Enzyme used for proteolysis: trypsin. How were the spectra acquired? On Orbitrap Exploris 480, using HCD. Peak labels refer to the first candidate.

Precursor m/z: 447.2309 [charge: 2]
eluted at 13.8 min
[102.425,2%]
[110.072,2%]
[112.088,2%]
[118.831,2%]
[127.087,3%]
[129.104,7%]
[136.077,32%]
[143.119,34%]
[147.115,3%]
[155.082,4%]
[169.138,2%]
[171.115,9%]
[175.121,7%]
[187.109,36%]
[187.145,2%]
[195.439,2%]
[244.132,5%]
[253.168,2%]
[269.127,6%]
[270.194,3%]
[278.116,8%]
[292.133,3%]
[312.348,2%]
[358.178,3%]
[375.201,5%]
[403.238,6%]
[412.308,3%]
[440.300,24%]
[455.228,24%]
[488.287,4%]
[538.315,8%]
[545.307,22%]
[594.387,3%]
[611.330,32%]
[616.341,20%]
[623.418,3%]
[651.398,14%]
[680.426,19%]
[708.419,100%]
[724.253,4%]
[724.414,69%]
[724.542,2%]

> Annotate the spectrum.
mz,ion
112.088,R-NH3 immonium
136.077,Y immonium
175.121,y1
278.116,b3
358.178,y3-NH3
375.201,y3
488.287,y4
545.307,y5
616.341,y6

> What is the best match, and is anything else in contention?
GGYAGLAER (confidence 99%)
Likely also present: GLIRPGGGPA (2+, m/z 447.76): b2 171.115, y2 187.109, y3 244.132, b4 440.300, y6 455.228, y7 611.330, b7 651.398, b8 708.419, y8 724.414